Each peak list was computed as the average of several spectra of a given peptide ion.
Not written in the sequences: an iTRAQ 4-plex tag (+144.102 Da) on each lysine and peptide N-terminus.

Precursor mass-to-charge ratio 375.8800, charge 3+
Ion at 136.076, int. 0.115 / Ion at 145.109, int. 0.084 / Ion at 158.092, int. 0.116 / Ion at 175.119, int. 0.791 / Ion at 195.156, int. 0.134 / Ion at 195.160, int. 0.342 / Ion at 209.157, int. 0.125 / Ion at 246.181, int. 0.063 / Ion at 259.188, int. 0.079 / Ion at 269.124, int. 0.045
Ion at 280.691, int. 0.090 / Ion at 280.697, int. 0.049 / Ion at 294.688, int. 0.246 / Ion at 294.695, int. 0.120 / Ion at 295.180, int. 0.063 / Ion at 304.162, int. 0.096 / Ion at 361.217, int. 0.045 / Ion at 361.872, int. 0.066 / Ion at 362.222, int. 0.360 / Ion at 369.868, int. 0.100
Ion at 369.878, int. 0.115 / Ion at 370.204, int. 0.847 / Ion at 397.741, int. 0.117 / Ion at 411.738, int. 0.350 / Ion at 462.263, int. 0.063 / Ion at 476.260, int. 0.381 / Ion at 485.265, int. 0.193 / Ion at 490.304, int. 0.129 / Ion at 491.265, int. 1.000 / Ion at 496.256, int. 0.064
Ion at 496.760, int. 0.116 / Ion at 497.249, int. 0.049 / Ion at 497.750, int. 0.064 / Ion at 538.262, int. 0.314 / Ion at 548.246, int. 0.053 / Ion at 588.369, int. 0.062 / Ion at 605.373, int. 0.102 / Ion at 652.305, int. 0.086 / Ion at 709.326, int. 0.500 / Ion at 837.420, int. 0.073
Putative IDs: {"KGNYAER": 0.99}
Formula: C43[13C]6H80N14[15N]2O14
Monoisotopic mass: 1124.6182 Da
Order not shown by the fragments: Y4-A5
Matched peaks: 370.20 parent-NH3^3 | 175.12 y1 | 709.33 y6 | 476.26 b6^2 | 411.74 b5^2 | 538.26 y4 | 294.69 b3^2 | 209.16 b1^2 | 158.09 y1-NH3 | 369.88 parent-H2O^3 | 136.08 immonium Y | 304.16 y2 | 652.31 y5 | 145.11 cleaved tag | 588.37 b3

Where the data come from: Species: Plasmodium falciparum. Spectra were acquired by HCD fragmentation.